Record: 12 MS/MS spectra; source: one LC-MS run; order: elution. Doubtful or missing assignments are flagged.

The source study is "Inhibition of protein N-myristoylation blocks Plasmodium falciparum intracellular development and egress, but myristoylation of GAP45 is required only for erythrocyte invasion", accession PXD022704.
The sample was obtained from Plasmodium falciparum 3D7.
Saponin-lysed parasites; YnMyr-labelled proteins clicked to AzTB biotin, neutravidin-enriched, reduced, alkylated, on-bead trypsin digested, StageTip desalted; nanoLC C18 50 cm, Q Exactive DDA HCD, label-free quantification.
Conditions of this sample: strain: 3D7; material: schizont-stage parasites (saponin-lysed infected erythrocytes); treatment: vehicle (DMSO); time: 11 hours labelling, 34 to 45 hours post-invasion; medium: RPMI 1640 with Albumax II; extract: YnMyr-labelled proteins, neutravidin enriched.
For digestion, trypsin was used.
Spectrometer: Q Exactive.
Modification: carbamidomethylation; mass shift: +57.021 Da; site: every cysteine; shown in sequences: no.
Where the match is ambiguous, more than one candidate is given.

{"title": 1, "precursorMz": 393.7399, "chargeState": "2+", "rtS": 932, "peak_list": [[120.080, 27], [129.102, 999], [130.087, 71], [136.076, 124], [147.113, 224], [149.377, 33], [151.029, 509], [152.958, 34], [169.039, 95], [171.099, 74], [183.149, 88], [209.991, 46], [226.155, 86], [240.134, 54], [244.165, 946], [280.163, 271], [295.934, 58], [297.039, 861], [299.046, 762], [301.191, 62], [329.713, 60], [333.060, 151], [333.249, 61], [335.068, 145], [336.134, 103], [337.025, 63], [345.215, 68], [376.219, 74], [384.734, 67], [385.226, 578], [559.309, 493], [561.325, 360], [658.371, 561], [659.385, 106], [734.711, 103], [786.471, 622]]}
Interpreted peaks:
  147.113 y1 +K
  244.165 y2 +P
  345.215 y3 +T
  559.309 y5 +DV
  280.163 y5++
  658.371 y6 +V
  129.102 y1-H2O
  130.087 y1-NH3
  226.155 y2-H2O
  384.734 precursor-H2O++
  385.226 precursor-NH3++
  786.471 precursor
Sequence: KVDVTPK, 0.85
PTMs: none
Chemical formula: C35H63N9O11
Error: +0.7 ppm
Intensity explained: 55%
Backbone bonds with an ion: 5 of 6
Residues the ladder does not order: D3-V4

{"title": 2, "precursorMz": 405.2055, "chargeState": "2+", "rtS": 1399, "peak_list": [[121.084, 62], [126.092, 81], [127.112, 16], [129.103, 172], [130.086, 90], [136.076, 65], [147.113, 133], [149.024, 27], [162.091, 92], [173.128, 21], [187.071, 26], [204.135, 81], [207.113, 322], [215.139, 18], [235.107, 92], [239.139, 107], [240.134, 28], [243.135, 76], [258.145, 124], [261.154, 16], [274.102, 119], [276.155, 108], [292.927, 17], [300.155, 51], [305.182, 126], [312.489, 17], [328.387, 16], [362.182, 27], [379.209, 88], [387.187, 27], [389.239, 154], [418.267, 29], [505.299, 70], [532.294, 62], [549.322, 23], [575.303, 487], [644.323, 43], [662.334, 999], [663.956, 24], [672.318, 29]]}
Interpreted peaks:
  147.113 y1 +K
  276.155 y2 +E
  389.239 y3 +L
  575.303 y5 +GE
  662.334 y6 +S
  235.107 b2 +FS
  129.103 y1-H2O
  130.086 y1-NH3
  258.145 y2-H2O
  644.323 y6-H2O
  207.113 a2
  187.071 internal-GE
  215.139 internal-EL-CO
  243.135 internal-EL
  274.102 internal-SGE
  300.155 internal-GEL
  387.187 internal-SGEL
Sequence: FSGELEK, 0.80

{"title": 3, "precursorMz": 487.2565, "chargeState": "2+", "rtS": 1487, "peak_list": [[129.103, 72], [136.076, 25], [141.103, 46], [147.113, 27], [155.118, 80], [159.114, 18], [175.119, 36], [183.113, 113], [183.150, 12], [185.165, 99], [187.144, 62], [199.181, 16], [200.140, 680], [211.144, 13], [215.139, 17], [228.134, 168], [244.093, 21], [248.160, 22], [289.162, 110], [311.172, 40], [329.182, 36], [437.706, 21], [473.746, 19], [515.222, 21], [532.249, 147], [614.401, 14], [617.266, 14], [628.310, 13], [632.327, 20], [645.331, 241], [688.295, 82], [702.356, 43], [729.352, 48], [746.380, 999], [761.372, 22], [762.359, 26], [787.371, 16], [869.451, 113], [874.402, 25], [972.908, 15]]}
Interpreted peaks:
  175.119 y1 +R
  289.162 y2 +N
  532.249 y4 +NE
  645.331 y5 +L
  746.380 y6 +T
  228.134 b2 +NI
  329.182 b3 +T
  515.222 y4-NH3
  628.310 y5-NH3
  729.352 y6-NH3
  311.172 b3-H2O
  200.140 a2
  187.144 internal-IT-CO
  215.139 internal-IT
  244.093 internal-NE
Sequence: NITLNENR, 0.85
PTMs: none
Chemical formula: C39H68N14O15
Error: -0.4 ppm
Intensity explained: 73%
Backbone bonds with an ion: 5 of 7
Residues the ladder does not order: N1-I2, N5-E6

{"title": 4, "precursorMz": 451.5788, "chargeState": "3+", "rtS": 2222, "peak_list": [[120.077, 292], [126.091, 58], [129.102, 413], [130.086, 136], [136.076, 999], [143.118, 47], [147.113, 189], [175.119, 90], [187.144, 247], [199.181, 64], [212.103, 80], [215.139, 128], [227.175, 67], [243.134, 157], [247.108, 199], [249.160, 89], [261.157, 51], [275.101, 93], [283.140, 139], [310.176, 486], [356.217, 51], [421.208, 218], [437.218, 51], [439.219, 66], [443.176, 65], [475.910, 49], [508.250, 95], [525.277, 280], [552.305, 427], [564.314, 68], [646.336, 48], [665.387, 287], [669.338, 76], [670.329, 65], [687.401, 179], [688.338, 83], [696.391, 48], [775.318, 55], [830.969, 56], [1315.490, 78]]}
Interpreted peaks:
  147.113 y1 +K
  310.176 y2 +Y
  439.219 y3 +E
  552.305 y4 +L
  665.387 y5 +I
  525.277 b5
  688.338 b6 +Y
  129.102 y1-H2O
  130.086 y1-NH3
  421.208 y3-H2O
  437.218 b4-NH3
  508.250 b5-NH3
  670.329 b6-H2O
  199.181 internal-IL-CO
  212.103 internal-NP
  215.139 internal-LE-CO
  227.175 internal-IL
  243.134 internal-LE
  283.140 internal-PNA
  356.217 internal-ILE
  136.076 Y immonium
Sequence: KNPNAYILEYK, 0.99
PTMs: none
Chemical formula: C63H97N15O18
Error: +0.7 ppm
Intensity explained: 70%
Backbone bonds with an ion: 6 of 10
Residues the ladder does not order: K1-A5

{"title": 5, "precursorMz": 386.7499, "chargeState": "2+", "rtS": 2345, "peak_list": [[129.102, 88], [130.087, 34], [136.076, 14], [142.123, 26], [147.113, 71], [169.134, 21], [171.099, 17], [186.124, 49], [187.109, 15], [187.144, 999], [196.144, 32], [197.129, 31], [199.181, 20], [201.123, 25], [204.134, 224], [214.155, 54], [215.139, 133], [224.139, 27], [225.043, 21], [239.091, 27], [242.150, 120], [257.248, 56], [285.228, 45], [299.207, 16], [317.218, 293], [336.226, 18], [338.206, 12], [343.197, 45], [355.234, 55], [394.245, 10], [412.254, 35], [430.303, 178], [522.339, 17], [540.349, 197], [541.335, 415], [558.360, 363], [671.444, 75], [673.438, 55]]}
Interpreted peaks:
  147.113 y1 +K
  204.134 y2 +G
  317.218 y3 +L
  430.303 y4 +I
  558.360 y5 +Q
  671.444 y6 +L
  336.226 y6++
  215.139 b2 +TL
  343.197 b3 +Q
  129.102 y1-H2O
  130.087 y1-NH3
  186.124 y2-H2O
  187.109 y2-NH3
  299.207 y3-H2O
  541.335 y5-NH3
  197.129 b2-H2O
  187.144 a2
  214.155 internal-LQ-CO
  242.150 internal-LQ
  355.234 internal-LQI
  412.254 internal-QILG
Sequence: TLQILGK, 0.95
PTMs: none
Chemical formula: C35H65N9O10
Error: -0.2 ppm
Intensity explained: 84%
Backbone bonds with an ion: 6 of 6
Residues the ladder does not order: none

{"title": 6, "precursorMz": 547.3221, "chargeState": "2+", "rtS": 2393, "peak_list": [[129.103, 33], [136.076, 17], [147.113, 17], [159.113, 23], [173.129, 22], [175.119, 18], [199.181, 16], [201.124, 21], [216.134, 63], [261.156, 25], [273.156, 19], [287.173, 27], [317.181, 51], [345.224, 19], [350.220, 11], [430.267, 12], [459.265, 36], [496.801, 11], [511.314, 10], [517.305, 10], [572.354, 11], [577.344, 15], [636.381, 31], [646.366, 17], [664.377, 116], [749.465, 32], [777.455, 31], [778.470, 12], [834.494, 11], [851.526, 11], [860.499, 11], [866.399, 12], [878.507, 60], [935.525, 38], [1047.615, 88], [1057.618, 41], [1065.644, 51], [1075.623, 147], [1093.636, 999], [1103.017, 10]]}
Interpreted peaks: none made
Sequence: none found

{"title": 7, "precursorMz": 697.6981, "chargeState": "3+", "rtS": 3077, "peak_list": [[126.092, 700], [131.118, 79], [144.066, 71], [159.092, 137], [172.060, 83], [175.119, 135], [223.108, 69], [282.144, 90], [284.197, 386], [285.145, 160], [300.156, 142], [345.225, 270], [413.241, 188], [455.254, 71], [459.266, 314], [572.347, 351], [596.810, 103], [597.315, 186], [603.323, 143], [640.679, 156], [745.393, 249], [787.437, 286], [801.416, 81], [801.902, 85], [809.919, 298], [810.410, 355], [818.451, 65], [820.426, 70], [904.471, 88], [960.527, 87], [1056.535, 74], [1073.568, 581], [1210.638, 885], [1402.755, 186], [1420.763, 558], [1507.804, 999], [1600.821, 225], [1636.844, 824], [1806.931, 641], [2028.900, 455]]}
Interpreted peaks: none made
Sequence: no confident match

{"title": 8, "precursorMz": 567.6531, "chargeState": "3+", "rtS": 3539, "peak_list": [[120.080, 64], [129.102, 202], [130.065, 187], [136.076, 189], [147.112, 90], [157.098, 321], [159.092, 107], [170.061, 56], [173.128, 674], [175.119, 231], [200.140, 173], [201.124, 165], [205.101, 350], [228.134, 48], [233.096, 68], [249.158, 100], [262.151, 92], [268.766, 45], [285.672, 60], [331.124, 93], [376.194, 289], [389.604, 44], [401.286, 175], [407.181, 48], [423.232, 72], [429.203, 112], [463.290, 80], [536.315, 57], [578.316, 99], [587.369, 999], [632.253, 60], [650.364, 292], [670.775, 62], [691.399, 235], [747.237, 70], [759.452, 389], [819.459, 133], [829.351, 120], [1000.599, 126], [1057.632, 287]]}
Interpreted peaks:
  147.112 y1 +K
  463.290 y4 +STK
  578.316 y5 +D
  691.399 y6 +L
  1000.599 y9 +PLV
  1057.632 y10 +G
  201.124 b2 +SL
  129.102 y1-H2O
  173.128 a2
  331.124 internal-TDN
Sequence: SLTDNIGPLVLDSTKK, 0.90
PTMs: none
Chemical formula: C74H129N19O26
Error: +1.1 ppm
Intensity explained: 29%
Backbone bonds with an ion: 7 of 15
Residues the ladder does not order: S1-L2, T3-I6, P8-V10, S13-K15

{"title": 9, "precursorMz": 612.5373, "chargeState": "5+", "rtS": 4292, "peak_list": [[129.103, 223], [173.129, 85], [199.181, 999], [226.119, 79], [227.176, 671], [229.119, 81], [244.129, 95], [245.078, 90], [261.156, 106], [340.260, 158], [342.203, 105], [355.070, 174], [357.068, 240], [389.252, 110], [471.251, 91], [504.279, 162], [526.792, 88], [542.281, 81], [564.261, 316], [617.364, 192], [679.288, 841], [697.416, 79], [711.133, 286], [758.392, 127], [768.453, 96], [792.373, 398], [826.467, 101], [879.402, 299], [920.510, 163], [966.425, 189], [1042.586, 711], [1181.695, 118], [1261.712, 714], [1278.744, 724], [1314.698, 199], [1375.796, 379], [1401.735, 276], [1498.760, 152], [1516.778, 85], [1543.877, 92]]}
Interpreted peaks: none made
Sequence: unknown
Seems to contain ions of: ILLLDEATSSLDSNSEK/3 at m/z 612.31, with b2 227.176, b3 340.260, y5 564.261, y6 679.288, b6 697.416, b7 768.453, y7 792.373, y8 879.402

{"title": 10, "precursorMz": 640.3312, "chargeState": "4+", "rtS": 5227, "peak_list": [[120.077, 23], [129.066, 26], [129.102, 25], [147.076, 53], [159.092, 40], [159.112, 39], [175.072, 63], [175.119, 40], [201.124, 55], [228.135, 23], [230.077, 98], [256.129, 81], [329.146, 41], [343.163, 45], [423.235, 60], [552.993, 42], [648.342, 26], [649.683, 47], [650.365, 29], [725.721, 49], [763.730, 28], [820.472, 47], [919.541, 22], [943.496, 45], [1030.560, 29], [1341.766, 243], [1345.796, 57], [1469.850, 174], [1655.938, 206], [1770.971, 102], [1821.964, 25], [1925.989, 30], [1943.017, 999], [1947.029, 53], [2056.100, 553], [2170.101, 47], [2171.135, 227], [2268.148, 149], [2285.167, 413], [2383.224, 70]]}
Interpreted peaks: none made
Sequence: not identified

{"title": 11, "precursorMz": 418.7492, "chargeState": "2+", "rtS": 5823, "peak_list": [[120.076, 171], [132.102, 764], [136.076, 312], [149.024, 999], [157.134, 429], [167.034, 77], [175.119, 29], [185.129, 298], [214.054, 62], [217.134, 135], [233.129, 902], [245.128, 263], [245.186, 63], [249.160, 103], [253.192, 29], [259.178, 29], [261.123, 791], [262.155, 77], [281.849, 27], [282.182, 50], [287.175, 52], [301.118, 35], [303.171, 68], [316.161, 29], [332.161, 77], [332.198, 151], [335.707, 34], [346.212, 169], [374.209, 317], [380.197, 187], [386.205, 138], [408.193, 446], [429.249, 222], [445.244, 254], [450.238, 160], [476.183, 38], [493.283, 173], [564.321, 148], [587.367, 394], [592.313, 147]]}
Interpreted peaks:
  132.102 y1 +L
  245.186 y2 +I
  185.129 b2 +AI
  332.198 b3 +F
  429.249 b4 +P
  592.313 b5 +Y
  157.134 a2
  564.321 a5
  374.209 internal-PYI
  408.193 internal-FPY
  136.076 Y immonium
Sequence: AIFPYIL, 0.70

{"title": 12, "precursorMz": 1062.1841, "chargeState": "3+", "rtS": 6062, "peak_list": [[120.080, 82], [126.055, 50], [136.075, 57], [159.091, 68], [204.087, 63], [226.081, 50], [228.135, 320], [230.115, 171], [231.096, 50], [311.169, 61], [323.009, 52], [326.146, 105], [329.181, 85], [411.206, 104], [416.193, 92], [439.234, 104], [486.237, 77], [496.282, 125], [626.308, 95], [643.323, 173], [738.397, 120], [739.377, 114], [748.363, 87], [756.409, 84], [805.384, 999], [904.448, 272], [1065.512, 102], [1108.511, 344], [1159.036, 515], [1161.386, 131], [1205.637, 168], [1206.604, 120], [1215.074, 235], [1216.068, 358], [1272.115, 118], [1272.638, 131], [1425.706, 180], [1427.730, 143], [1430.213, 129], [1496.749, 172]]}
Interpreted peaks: none made
Sequence: no peptide assigned